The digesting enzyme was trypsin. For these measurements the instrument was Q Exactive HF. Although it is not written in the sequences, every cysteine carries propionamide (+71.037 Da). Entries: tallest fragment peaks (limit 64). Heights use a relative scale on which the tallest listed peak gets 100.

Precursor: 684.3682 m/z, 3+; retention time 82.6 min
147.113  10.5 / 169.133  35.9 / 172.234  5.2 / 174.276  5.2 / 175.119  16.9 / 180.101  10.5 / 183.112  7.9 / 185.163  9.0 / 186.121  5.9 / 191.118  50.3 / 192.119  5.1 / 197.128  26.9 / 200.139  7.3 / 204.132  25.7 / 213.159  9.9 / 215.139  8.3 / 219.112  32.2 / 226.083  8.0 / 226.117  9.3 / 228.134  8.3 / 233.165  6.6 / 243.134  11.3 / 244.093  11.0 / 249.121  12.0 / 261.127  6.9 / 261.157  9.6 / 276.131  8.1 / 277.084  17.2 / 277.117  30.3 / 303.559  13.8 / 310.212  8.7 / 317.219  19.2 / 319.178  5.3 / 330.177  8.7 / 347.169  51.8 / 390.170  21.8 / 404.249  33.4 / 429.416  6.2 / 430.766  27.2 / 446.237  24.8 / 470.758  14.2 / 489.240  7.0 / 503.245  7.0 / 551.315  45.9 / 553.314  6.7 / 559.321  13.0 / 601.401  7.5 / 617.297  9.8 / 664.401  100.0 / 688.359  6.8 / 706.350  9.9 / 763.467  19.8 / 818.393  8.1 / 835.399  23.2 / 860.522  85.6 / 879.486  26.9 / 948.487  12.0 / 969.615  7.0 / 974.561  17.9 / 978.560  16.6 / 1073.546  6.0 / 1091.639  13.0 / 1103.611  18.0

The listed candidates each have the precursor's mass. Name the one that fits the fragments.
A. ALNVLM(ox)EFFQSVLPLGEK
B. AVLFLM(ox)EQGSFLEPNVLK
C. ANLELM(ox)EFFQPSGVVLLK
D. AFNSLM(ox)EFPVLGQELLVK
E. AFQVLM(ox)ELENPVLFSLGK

Answer: E
Matched ions (b and y): 2 for A, 3 for B, 1 for C, 3 for D and 18 for E.

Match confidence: 99%
Annotation:
| m/z | ion |
|---|---|
| 147.113 | y1+ |
| 204.132 | y2+ |
| 317.219 | y3+ |
| 404.249 | y4+ |
| 551.315 | y5+ |
| 664.401 | y6+ |
| 763.467 | y7+ |
| 860.522 | y8+ |
| 430.766 | y8++ |
| 974.561 | y9+ |
| 1103.611 | y10+ |
| 219.112 | b2+ |
| 347.169 | b3+ |
| 446.237 | b4+ |
| 559.321 | b5+ |
| 706.350 | b6+ |
| 835.399 | b7+ |
| 948.487 | b8+ |
| 186.121 | y2-H2O+ |
| 191.118 | a2+ |
| 319.178 | a3+ |
| 169.133 | int. PV-CO |
| 185.163 | int. VL-CO |
| 197.128 | int. PV |
| 200.139 | int. QV-CO |
| 213.159 | int. VL |
| 215.139 | int. EL-CO |
| 226.083 | int. EN-H2O |
| 228.134 | int. QV |
| 233.165 | int. LF-CO |
| 243.134 | int. EL |
| 244.093 | int. EN |
| 261.127 | int. LM(ox) |
| 261.157 | int. LF |
| 276.131 | int. FQ |
| 277.084 | int. M(ox)E |
| 310.212 | int. PVL |
| 390.170 | int. LM(ox)E |